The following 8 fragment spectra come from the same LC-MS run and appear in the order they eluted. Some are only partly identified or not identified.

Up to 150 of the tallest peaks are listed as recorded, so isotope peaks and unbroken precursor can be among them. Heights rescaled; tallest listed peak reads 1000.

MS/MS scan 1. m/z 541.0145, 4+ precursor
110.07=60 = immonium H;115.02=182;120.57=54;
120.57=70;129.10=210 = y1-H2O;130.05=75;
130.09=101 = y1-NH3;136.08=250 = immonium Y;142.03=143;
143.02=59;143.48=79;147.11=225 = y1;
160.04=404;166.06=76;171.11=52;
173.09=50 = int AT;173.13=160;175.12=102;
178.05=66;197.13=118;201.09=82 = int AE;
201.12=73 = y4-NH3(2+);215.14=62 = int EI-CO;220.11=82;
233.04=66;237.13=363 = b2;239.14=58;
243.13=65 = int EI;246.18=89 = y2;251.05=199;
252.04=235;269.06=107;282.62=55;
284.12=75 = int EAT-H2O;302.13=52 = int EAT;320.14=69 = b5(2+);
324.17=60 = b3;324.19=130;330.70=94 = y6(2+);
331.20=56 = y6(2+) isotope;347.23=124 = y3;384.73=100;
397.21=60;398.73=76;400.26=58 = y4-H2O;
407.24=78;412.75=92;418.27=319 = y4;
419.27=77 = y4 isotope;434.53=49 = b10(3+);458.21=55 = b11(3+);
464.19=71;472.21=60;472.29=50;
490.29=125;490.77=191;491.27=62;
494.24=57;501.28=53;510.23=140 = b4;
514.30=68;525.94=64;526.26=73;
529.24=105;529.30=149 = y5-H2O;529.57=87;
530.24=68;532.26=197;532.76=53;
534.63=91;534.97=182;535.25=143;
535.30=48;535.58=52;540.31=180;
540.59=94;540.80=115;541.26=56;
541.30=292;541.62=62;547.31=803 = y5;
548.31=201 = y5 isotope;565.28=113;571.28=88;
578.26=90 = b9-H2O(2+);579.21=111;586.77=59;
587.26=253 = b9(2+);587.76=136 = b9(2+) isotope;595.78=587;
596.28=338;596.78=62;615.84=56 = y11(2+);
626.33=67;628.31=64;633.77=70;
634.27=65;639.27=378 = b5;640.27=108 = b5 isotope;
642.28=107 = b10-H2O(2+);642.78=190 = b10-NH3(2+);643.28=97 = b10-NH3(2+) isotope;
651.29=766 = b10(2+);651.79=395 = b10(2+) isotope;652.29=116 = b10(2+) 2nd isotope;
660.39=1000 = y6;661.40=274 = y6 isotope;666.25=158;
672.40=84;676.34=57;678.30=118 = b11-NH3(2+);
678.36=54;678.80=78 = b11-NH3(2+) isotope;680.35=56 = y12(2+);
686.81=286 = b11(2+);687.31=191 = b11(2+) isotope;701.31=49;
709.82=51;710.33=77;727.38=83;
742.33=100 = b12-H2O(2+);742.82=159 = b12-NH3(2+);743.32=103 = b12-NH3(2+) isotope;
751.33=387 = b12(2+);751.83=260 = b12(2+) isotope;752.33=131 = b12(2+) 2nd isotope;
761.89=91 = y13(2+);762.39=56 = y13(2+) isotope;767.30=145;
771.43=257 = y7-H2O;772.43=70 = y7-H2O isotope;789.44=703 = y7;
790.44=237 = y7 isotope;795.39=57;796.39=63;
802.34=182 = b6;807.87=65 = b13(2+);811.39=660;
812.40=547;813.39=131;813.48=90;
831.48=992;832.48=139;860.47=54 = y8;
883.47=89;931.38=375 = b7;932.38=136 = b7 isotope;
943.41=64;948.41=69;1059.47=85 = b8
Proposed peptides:
#1 VHSE[Carbamidomethyl]EYEKNQAEIEATVK (confidence 80%)
#2 VHSEE[Carbamidomethyl]YEKNQAEIEATVK (confidence 5%)
Source protein: Mitotic chromosome and X-chromosome-associated protein mix-1 (mix-1, Q09591)
Species: Caenorhabditis elegans

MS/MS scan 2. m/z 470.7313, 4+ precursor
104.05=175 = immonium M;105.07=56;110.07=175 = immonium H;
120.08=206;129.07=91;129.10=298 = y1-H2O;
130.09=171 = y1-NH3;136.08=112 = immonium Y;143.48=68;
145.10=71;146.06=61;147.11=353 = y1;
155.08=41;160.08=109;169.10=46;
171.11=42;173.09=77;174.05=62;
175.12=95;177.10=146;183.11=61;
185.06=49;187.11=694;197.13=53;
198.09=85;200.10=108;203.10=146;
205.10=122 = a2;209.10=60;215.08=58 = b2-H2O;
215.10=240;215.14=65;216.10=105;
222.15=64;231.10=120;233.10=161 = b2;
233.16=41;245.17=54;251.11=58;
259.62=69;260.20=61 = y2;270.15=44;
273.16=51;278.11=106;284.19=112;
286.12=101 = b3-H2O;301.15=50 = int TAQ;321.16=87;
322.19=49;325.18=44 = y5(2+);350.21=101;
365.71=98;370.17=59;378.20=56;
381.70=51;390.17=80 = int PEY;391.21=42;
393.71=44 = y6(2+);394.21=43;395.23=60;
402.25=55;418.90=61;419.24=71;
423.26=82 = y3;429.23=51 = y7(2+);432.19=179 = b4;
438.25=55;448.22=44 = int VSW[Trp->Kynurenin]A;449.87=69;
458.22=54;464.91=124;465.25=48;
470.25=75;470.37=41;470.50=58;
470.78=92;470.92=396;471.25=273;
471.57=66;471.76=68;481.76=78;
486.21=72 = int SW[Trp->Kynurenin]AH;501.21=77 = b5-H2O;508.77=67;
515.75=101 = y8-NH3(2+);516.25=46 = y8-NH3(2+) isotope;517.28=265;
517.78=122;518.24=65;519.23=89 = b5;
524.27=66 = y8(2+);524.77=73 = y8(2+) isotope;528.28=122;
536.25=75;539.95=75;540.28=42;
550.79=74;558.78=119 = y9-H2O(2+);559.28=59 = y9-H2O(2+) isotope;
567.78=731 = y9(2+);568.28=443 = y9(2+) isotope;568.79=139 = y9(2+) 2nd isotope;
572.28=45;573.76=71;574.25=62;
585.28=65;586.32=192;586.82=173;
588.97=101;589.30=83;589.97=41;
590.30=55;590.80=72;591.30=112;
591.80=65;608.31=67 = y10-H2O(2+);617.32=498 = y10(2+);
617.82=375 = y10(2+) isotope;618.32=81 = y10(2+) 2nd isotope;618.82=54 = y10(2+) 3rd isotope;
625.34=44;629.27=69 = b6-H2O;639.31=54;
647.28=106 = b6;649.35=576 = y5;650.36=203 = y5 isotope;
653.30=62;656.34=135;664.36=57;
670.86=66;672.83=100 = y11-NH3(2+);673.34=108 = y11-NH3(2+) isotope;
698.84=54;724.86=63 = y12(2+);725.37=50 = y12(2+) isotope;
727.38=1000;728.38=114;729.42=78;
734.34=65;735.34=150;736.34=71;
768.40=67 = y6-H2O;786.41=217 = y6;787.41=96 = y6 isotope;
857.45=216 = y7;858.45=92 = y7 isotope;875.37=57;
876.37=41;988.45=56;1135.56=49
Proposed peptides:
#1 MTAQSQVSW[Trp->Kynurenin]AHPEYIK (confidence 90%)
Monoisotopic mass: 1878.8934 Da
Bonds covered: 12 of 15
Source protein: Zinc finger protein sdc-3 (sdc-3, P34706)
Species: Caenorhabditis elegans

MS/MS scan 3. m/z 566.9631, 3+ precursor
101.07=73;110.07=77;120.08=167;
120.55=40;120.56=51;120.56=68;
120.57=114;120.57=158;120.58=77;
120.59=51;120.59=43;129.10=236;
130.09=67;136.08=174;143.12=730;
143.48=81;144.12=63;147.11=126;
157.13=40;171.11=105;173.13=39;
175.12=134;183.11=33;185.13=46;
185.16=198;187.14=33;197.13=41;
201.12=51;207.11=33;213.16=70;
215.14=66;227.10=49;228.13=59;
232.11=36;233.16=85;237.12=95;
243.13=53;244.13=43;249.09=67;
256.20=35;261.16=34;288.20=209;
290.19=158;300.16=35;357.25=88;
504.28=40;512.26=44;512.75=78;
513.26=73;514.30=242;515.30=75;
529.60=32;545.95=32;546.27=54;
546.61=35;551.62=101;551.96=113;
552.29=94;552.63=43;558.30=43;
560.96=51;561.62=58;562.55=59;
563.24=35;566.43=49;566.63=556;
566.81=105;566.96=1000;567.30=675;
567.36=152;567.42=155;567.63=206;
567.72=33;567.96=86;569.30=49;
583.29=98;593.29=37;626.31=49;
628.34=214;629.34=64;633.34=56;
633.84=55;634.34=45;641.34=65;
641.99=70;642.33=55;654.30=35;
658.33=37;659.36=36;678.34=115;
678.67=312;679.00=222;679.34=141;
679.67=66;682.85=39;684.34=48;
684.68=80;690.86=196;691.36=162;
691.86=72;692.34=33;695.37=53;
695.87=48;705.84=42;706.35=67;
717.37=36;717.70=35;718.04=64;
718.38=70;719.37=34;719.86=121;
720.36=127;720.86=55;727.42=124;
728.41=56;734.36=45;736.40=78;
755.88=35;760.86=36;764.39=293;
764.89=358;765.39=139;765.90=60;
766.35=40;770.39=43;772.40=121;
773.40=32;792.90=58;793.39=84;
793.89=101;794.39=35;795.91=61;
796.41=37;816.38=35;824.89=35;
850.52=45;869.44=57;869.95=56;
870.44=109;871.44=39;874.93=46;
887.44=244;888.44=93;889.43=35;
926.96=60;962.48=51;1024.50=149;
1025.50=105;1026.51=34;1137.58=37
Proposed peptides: unidentified

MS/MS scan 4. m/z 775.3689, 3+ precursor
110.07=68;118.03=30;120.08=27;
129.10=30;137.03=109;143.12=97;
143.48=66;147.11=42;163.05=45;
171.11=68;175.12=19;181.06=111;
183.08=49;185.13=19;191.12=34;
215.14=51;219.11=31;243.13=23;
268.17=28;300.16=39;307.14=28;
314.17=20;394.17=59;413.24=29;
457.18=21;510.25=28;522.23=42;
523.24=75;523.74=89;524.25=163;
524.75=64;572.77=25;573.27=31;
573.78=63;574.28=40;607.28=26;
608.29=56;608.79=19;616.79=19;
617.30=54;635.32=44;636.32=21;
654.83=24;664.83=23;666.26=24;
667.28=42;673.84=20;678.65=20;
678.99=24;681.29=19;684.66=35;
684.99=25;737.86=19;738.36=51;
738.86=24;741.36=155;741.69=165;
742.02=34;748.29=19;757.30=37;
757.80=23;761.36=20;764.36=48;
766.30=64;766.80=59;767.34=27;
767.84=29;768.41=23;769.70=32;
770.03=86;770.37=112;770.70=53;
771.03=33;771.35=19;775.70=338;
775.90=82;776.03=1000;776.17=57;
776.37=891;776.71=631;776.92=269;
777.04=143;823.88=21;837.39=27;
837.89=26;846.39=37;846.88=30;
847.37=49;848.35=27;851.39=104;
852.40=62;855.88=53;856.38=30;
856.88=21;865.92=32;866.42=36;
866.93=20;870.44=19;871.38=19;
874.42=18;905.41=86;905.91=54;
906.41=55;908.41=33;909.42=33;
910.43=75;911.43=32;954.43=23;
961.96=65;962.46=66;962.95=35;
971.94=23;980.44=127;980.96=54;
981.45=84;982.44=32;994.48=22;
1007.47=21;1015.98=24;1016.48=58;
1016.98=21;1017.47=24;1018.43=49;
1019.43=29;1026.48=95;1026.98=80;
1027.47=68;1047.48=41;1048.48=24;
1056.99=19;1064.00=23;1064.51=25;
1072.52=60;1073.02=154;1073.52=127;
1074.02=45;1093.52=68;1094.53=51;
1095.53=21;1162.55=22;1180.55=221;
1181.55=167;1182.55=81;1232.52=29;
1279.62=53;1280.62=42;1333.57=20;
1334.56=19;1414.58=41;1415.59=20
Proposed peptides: not identified

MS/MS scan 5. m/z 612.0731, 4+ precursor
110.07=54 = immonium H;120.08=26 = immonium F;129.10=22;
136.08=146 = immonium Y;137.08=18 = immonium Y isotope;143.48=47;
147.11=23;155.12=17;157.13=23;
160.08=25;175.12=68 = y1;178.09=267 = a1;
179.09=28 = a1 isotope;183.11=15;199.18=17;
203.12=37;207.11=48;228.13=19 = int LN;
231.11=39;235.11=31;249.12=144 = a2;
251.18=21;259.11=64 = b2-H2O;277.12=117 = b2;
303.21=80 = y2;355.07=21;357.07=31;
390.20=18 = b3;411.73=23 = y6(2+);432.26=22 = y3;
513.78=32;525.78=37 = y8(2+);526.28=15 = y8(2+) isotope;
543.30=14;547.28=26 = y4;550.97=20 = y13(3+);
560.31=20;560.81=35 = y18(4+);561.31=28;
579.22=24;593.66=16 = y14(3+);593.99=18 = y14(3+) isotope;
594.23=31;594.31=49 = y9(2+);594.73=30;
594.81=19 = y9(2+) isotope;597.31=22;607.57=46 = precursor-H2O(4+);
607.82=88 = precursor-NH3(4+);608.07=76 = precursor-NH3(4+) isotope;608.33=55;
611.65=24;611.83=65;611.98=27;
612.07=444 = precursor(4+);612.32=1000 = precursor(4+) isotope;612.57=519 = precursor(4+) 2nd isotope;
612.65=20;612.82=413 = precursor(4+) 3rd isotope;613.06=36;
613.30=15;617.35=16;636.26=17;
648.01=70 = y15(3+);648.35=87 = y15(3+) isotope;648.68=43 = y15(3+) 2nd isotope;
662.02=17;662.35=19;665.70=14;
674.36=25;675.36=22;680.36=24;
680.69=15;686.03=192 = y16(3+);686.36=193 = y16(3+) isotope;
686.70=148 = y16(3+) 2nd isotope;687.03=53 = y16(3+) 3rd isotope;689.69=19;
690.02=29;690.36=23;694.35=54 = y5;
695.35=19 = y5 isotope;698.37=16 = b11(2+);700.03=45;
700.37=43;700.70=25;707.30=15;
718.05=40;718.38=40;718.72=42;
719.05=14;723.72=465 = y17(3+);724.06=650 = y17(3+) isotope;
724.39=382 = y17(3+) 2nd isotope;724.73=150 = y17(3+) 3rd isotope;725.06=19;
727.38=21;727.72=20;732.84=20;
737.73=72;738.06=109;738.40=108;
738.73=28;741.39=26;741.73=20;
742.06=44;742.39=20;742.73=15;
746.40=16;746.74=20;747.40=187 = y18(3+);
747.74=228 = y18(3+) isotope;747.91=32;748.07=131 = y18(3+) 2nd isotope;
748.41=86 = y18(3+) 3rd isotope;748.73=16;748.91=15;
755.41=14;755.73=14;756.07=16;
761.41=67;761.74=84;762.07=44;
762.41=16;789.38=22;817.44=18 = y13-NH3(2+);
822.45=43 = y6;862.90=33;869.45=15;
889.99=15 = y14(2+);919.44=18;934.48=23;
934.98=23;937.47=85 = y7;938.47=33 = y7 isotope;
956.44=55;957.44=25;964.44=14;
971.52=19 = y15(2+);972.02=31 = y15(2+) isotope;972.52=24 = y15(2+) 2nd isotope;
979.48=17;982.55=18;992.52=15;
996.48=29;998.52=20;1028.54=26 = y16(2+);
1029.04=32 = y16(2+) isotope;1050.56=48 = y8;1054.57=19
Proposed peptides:
#1 [Acetyl]-YALNYQRPPLHIDKFDEKR (confidence 75%)

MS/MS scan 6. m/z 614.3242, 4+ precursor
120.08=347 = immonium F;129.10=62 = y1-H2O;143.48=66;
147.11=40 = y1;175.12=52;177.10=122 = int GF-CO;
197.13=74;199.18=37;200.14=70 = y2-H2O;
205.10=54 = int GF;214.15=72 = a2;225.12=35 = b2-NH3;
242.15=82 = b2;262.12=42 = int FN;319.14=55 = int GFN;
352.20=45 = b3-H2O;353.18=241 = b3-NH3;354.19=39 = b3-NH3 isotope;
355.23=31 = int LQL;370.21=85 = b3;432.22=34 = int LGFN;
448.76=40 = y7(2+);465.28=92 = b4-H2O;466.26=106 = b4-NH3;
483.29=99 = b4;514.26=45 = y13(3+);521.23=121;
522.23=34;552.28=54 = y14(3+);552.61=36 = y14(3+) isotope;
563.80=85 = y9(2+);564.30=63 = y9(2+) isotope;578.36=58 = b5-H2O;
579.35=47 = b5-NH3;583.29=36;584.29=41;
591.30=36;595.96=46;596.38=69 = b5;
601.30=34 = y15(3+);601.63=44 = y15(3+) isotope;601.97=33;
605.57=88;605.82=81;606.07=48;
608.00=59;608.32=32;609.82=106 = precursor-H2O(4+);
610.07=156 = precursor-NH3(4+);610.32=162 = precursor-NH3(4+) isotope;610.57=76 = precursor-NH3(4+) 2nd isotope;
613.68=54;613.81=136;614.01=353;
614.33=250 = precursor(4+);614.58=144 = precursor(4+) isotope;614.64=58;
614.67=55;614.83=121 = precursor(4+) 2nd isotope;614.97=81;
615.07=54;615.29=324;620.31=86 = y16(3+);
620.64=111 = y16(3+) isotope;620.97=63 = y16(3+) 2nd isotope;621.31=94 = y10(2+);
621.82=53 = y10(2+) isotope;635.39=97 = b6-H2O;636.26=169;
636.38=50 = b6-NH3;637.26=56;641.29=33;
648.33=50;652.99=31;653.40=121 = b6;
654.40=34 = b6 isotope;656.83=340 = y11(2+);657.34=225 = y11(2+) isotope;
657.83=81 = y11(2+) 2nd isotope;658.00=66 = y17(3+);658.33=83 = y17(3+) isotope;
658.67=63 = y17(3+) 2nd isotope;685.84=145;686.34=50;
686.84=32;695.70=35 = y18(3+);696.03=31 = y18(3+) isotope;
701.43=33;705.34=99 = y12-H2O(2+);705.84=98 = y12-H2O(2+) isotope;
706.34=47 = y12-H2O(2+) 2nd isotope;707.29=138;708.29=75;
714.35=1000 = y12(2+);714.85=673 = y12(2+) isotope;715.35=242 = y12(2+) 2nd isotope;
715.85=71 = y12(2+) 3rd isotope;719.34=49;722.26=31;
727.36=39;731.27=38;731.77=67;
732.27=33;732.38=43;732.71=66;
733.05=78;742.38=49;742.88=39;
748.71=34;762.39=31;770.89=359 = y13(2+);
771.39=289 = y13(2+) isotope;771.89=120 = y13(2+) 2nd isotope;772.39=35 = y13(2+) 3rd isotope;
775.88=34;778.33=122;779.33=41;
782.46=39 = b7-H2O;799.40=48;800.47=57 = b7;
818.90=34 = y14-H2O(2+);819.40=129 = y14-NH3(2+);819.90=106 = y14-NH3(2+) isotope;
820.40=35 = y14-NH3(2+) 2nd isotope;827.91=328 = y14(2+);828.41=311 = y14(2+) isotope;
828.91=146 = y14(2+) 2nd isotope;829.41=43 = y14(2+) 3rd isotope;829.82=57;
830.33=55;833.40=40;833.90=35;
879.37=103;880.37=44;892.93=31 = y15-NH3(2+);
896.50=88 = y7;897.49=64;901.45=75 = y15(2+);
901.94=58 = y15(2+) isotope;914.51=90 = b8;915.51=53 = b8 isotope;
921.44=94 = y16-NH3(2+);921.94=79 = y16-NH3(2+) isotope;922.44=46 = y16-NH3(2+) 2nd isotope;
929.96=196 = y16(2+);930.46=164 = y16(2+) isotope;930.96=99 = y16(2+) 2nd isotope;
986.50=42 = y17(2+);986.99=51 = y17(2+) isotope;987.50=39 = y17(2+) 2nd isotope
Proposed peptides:
#1 QLQLLGFNIDADTEK[Carbamidomethyl]REHAAK (confidence 40%)
#2 QLQLLGFNIDADTEKRE[Carbamidomethyl]HAAK (confidence 15%)
#3 QLQLLGFNIDADTEKREH[Carbamidomethyl]AAK (confidence 10%)

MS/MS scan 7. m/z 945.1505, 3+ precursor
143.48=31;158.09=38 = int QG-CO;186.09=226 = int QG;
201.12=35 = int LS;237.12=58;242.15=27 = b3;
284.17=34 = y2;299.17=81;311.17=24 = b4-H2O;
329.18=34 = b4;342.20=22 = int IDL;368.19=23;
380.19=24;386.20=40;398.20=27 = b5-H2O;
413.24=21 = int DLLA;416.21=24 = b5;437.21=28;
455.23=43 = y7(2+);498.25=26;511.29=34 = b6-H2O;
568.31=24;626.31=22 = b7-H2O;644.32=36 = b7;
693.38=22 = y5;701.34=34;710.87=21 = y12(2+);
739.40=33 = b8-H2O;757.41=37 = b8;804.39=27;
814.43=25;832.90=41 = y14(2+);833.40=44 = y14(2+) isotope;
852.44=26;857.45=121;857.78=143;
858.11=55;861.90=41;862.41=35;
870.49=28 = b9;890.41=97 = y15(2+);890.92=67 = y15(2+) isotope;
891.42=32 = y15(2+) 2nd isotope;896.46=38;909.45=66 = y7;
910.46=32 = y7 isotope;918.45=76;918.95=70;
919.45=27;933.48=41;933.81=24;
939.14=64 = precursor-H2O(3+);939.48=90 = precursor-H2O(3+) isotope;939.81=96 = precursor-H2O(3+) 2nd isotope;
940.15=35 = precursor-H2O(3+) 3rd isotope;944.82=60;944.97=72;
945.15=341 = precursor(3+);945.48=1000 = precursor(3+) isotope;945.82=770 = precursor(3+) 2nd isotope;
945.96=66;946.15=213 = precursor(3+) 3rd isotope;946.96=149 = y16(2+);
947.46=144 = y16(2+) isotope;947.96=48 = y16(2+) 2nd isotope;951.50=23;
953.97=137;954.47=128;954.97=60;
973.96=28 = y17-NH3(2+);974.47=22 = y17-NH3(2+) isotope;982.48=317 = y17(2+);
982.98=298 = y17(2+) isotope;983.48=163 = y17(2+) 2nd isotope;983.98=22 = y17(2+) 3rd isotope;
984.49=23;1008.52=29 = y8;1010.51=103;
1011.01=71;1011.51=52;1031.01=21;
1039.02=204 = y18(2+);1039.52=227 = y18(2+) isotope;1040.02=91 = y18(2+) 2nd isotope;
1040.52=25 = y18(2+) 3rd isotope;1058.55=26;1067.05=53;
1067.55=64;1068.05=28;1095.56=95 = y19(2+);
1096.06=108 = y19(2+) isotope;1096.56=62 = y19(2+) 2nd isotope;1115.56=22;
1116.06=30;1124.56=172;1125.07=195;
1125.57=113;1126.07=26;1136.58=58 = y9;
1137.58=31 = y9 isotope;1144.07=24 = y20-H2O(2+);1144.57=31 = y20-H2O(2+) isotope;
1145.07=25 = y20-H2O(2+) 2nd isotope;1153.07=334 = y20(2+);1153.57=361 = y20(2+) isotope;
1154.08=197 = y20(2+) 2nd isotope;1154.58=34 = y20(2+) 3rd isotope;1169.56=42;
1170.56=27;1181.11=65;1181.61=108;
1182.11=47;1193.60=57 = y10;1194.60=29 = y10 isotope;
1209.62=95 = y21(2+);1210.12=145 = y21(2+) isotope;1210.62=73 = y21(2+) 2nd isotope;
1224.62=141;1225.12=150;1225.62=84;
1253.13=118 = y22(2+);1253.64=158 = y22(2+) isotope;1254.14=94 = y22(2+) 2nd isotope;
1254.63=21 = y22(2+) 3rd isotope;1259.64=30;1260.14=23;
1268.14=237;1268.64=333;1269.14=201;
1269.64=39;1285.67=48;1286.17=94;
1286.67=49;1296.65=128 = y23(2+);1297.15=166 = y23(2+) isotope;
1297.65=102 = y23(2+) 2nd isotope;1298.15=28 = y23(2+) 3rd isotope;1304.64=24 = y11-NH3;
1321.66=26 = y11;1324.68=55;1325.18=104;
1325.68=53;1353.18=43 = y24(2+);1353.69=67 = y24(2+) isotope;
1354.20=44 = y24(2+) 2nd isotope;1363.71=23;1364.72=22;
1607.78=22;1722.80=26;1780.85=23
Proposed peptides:
#1 AGLSSIDLLALDEDVQGQVSESH[Carbamidomethyl]KHK (confidence 35%)
#2 AGLSSIDLLALDEDVQGQVSESHK[Carbamidomethyl]HK (confidence 35%)

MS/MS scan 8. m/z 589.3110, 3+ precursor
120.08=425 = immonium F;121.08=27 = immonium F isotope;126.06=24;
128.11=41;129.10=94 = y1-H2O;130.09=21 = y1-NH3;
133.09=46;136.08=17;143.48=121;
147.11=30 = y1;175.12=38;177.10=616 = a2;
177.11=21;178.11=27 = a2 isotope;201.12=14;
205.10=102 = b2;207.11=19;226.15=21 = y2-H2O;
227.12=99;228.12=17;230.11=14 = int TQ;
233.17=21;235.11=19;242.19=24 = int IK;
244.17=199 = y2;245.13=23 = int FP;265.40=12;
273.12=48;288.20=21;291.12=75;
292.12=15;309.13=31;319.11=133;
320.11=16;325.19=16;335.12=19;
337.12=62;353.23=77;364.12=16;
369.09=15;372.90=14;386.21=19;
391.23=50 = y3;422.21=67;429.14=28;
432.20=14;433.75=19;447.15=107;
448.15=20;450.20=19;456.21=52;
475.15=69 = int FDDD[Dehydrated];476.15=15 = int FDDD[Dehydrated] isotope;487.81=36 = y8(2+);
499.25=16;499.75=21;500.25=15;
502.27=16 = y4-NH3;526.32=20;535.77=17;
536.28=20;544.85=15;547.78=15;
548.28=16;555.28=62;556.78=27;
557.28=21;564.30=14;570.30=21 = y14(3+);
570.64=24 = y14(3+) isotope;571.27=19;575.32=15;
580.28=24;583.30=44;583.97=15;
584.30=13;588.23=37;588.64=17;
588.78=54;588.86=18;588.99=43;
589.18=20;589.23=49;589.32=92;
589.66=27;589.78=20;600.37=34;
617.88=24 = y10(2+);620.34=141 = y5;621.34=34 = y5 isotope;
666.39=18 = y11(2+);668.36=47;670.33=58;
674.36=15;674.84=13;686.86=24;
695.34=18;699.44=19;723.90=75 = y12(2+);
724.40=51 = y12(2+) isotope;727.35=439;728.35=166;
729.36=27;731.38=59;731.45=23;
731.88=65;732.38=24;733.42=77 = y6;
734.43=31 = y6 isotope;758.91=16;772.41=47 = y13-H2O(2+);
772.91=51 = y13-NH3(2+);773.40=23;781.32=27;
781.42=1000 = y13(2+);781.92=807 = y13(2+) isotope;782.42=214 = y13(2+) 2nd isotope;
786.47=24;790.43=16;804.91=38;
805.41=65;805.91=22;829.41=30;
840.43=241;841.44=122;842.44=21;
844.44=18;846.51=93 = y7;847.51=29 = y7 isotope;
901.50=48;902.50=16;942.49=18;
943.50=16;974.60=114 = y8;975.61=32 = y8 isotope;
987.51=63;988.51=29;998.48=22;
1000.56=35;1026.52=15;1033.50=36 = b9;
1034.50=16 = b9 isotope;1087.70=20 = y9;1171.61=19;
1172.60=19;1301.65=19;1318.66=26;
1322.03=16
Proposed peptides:
#1 GFDDD[Dehydrated]FIKLLTQFPK (confidence 80%)
#2 GFDD[Dehydrated]DFIKLLTQFPK (confidence 5%)
Source protein: Zinc finger protein sdc-3 (sdc-3, P34706)
Species: Caenorhabditis elegans

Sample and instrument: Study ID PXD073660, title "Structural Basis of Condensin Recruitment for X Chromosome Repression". Organism(s): Caenorhabditis elegans. Sample details: treatment: BS3 cross-linking; dose: 0.5 mM BS3; extract: in-gel trypsin digest of cross-linked bands. The digest was prepared with trypsin. Acquired on Orbitrap Ascend.